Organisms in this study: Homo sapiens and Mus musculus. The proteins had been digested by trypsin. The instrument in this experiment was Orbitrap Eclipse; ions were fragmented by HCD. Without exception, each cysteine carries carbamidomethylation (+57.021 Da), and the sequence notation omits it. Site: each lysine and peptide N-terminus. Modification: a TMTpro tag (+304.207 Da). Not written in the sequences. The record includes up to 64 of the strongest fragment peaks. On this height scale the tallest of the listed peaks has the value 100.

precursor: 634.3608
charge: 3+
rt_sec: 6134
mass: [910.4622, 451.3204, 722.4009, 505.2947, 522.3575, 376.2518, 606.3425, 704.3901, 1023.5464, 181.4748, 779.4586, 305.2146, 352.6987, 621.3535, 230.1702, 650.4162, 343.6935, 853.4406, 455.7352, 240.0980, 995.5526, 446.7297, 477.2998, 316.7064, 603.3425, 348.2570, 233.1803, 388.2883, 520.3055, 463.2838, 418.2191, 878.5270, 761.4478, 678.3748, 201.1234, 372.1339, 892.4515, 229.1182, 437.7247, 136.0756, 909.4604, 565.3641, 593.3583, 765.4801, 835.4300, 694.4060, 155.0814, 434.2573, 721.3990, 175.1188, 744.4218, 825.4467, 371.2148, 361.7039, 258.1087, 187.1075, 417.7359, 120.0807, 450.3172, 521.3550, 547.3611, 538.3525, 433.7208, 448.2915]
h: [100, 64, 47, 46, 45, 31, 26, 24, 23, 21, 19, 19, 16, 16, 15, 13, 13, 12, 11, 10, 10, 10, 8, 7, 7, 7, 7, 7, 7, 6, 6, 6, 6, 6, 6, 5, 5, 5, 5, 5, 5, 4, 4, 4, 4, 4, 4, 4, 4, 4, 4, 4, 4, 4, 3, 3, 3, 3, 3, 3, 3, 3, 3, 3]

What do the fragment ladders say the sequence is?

The uncharged mass of the precursor at m/z 634.3608 (3+) is 1900.061 Da.

y ladder, starting at 19.018 for water plus a proton, read from the C-terminus:
y1 451.3204: +432.3026 = K(+304.21)
y2 522.3575: +71.0371 = A
y3 650.4162: +128.0587 = Q
y4 779.4586: +129.0424 = E
y5 878.5270: +99.0684 = V
Step from the last y ion to MH+: 1022.54 = residues left unassigned

b ladder, starting at 1.007 for a proton, read from the N-terminus:
b1 376.2518: +375.2445 = A with the terminal +304.21
b2 463.2838: +87.0320 = S
b3 520.3055: +57.0217 = G
b4 621.3535: +101.0480 = T
b5 722.4009: +101.0474 = T
b6 853.4406: +131.0397 = M
b7 910.4622: +57.0216 = G
b8 1023.5464: +113.0842 = L/I

The matched peptide is ASGTTMGLVEQAK, calculated mass 1900.058 Da. Note that the steps do not separate L from I.

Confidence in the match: confident, 99%
Peak annotations:
- 201.1234: int. VE-CO
- 229.1182: int. VE
- 240.0980: int. EQ-H2O
- 258.1087: int. EQ
- 305.2146: whole tag
- 348.2570: a1
- 376.2518: b1
- 451.3204: y1
- 463.2838: b2
- 520.3055: b3
- 522.3575: y2
- 593.3583: a4
- 603.3425: b4-H2O
- 621.3535: b4
- 650.4162: y3
- 694.4060: a5
- 704.3901: b5-H2O
- 722.4009: b5
- 761.4478: y4-H2O
- 779.4586: y4
- 825.4467: a6
- 835.4300: b6-H2O
- 853.4406: b6
- 878.5270: y5
- 892.4515: b7-H2O
- 910.4622: b7
- 995.5526: a8
- 1023.5464: b8